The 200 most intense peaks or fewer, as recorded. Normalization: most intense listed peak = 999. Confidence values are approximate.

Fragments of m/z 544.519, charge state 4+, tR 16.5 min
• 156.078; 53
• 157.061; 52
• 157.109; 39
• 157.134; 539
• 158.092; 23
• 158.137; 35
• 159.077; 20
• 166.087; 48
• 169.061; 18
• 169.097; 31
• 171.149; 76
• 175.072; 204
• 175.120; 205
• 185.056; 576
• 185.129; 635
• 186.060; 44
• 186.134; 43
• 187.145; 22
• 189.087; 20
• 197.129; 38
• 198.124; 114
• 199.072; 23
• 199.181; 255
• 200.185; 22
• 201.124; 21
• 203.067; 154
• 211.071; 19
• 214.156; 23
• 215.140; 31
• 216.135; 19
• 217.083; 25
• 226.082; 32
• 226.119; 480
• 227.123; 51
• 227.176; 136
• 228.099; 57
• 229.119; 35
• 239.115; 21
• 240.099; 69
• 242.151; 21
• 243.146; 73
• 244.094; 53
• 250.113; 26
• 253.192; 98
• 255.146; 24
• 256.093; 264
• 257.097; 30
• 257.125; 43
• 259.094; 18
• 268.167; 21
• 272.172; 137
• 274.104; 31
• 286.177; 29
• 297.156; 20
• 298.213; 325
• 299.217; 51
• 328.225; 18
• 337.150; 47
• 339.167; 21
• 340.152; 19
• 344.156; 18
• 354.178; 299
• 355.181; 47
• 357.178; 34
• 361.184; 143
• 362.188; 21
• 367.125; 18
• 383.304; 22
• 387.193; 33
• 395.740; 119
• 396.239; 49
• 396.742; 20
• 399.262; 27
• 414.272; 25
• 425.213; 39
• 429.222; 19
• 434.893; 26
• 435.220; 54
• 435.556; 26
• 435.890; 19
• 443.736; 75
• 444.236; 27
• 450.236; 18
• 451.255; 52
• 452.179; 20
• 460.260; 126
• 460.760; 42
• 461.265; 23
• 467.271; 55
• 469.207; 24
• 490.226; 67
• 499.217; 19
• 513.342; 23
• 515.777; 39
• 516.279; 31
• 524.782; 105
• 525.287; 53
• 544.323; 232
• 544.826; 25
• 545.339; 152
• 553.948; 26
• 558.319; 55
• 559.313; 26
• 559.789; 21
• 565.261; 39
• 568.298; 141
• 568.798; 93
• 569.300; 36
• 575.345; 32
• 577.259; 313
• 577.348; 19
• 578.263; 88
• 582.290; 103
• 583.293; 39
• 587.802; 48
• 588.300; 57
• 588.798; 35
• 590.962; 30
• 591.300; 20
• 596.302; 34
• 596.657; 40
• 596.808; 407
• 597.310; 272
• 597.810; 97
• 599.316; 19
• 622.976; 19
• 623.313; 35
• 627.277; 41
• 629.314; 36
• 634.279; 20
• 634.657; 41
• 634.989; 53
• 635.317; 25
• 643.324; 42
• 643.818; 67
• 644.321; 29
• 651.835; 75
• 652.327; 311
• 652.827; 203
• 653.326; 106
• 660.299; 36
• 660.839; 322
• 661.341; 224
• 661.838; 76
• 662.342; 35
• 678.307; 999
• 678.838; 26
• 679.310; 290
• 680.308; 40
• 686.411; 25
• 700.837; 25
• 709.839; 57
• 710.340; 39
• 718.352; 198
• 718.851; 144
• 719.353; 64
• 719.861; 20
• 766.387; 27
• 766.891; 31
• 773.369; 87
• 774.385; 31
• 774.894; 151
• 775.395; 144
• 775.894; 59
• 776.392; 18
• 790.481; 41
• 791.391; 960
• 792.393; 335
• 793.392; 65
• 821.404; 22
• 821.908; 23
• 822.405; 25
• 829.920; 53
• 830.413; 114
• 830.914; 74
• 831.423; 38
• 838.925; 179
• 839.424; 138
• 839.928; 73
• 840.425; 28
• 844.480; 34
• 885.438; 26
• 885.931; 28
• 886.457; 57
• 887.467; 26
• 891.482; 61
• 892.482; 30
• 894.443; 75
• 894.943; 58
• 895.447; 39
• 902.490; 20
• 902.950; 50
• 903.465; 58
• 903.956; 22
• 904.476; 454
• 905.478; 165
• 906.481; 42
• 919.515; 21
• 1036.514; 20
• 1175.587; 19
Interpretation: DSAPQQLDQGSEESKFRPR - secure
Mods: none | Calculated monoisotopic mass: 2174.0352 Da | Matched intensity: 43% | Backbone bonds with an ion: 15 of 18 | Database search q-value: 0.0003 | Order taken from the database: D1-S2, S14-K15, F16-R17
Annotated peaks: y1-H2O = 157.11, y1-NH3 = 158.09, a2 = 175.07, y1 = 175.12, b2-H2O = 185.06, b2-H2O isotope = 186.06, b2 = 203.07, y2-NH3 = 255.15, b3-H2O = 256.09, b3-H2O isotope = 257.10, y2 = 272.17, b3 = 274.10, int(APQ) = 297.16, int(PQQ) = 354.18, int(PQQ) isotope = 355.18, int(QLD) = 357.18, y6 2+ = 395.74, y6 2+ isotope = 396.24, y6 2+ 2nd isotope = 396.74, int(APQQ) = 425.21, y7-H2O 2+ = 451.26, y7 2+ = 460.26, y7 2+ isotope = 460.76, y7 2+ 2nd isotope = 461.27, b5 = 499.22, y8-H2O 2+ = 515.78, y8-H2O 2+ isotope = 516.28, y8 2+ = 524.78, y8 2+ isotope = 525.29, y4-NH3 = 558.32, y9-NH3 2+ = 559.79, y9 2+ = 568.30, y9 2+ isotope = 568.80, y9 2+ 2nd isotope = 569.30, y4 = 575.35, int(PQQLD) = 582.29, int(PQQLD) isotope = 583.29, y10-H2O 2+ = 587.80, y10-NH3 2+ = 588.30, y10-NH3 2+ isotope = 588.80, y10 2+ = 596.81, y10 2+ isotope = 597.31, y10 2+ 2nd isotope = 597.81, b6 = 627.28, y16 3+ = 634.66, y16 3+ isotope = 634.99, y11-H2O 2+ = 651.84, y11-NH3 2+ = 652.33, y11-NH3 2+ isotope = 652.83, y11-NH3 2+ 2nd isotope = 653.33, y11 2+ = 660.84, y11 2+ isotope = 661.34, y11 2+ 2nd isotope = 661.84, y11 2+ 3rd isotope = 662.34, y5-NH3 = 686.41, y12-NH3 2+ = 709.84, y12-NH3 2+ isotope = 710.34, y12 2+ = 718.35, y12 2+ isotope = 718.85, y12 2+ 2nd isotope = 719.35, y12 2+ 3rd isotope = 719.86, y13-NH3 2+ = 766.39, y13-NH3 2+ isotope = 766.89, y13 2+ = 774.89, y13 2+ isotope = 775.40, y13 2+ 2nd isotope = 775.89, y13 2+ 3rd isotope = 776.39, y14-H2O 2+ = 829.92, y14-NH3 2+ = 830.41, y14-NH3 2+ isotope = 830.91, y14 2+ = 838.93, y14 2+ isotope = 839.42, y14 2+ 2nd isotope = 839.93, y14 2+ 3rd isotope = 840.43, y15-NH3 2+ = 894.44, y15-NH3 2+ isotope = 894.94, y15-NH3 2+ 2nd isotope = 895.45, y7-NH3 = 902.49, y15 2+ = 902.95, y7 = 919.52, y10-NH3 = 1175.59

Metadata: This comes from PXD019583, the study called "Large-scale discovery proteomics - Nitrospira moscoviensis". Sample species: Nitrospira moscoviensis. Conditions of this sample: strain: M-1; genome: NZ_CP011801.1; material: cells; medium: NOB mineral salts medium with nitrite; setting: membrane bioreactor, steady state; extract: membrane protein fraction (DDM solubilised). Protease for the digest: trypsin. Recorded on Q Exactive.